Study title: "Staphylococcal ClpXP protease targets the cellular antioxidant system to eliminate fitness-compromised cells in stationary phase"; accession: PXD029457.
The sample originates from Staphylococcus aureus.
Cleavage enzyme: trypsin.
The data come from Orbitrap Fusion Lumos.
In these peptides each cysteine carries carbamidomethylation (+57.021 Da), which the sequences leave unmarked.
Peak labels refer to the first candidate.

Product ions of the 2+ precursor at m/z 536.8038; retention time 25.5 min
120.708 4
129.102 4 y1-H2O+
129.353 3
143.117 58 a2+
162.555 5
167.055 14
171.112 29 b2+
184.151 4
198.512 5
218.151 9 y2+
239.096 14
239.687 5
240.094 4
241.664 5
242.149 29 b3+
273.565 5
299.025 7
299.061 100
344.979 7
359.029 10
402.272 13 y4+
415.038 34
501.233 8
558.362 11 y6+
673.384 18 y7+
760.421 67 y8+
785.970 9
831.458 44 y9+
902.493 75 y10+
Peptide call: GIAASDGVAIAK (99%)
Chemical formula: C46H81N13O16
Matched intensity: 60%
Backbone bonds with an ion: 7 of 11
Measured neutral mass: 1071.593 Da
Stretches of unproven order: G1-I2, G7-V8, A9-I10, A11-K12